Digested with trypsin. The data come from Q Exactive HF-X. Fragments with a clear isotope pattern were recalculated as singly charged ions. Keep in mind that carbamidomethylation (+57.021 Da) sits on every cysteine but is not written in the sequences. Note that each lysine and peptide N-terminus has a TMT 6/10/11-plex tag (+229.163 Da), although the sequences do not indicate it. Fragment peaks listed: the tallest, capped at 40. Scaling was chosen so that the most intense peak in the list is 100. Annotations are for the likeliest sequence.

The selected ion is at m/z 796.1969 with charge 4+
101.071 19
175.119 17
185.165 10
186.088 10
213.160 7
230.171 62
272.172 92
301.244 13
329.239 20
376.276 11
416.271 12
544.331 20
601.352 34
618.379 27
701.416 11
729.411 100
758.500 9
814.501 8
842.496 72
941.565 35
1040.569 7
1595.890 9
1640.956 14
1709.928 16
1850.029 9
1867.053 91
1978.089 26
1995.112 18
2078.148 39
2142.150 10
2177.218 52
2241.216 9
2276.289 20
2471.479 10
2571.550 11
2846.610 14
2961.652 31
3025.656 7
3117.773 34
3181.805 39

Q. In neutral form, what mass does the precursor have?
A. Neutral mass: 3180.758 Da; formula: (m/z − 1.00728) × 4.

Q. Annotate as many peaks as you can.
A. y1 at 175.119; y2 at 272.172; y9 at 1640.956; y11 at 1867.053; y12 at 1995.112; y13 at 2142.150; y14 at 2241.216; b1 at 329.239; b2 at 416.271; b3 at 544.331; b4 at 601.352; b5 at 729.411; b6 at 842.496; b7 at 941.565; y11-17 at 1850.029; y12-17 at 1978.089; y13-64 at 2078.148; y14-64 at 2177.218; y15-64 at 2276.289; b19-64 at 2846.610; a1 at 301.244; a5 at 701.416; a6 at 814.501; internal-LV-28 at 185.165; internal-QG at 186.088; internal-LV at 213.160; immonium Q at 101.071; tag ion at 230.171

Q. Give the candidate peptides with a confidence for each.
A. VSQGQLVVM[Oxidation]QPEKFQSKYEPR
P(correct): 0.99
Other candidates: none

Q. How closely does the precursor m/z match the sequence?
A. Theoretical m/z = 796.1966, thus error = +0.3 ppm.

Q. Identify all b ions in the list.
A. b1, b2, b3, b4, b5, b6 and b7.

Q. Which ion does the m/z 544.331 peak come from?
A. The ion b3 gives the peak at m/z 544.331; it corresponds to the first 3 residues (VSQ), charge 1+.

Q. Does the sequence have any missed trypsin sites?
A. 2 in total, after K13 and K17.